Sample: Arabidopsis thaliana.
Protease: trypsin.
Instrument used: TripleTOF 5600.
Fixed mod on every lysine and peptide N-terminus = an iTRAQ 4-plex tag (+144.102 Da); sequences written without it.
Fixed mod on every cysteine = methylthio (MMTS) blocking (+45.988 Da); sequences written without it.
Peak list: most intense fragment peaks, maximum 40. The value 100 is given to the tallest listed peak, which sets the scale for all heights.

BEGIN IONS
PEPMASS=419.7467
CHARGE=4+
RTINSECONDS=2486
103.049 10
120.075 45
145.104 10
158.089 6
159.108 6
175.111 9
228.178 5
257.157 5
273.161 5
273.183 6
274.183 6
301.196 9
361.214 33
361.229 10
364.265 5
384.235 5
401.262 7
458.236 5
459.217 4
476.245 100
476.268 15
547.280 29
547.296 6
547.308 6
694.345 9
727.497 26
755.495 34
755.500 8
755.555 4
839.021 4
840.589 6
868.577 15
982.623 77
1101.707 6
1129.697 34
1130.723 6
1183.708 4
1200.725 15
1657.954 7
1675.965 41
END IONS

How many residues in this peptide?
It contains 12 residues.

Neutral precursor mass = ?
That works out to 1674.958 Da: (m/z − 1.00728) × 4.

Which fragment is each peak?
y2 274.183, y3 361.214, y4 476.245, y5 547.280, y6 694.345, b1 273.161, b2²⁺ 273.183, b4 755.500, b5 868.577, b6 982.623, b7 1129.697, b8 1200.725, y1-NH3 158.089, y2-NH3 257.157, y4-H2O 458.236, y4-NH3 459.217, b8-NH3 1183.708, a4 727.497, a5 840.589, precursor 1675.965

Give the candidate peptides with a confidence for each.
QKPIINFADSVR 0.99

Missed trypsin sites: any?
Zero.

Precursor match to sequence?
The error is -5.0 ppm relative to the theoretical m/z of 419.7488.

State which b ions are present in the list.
b1, b2, b4, b5, b6, b7 and b8.

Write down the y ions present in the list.
y2, y3, y4, y5 and y6.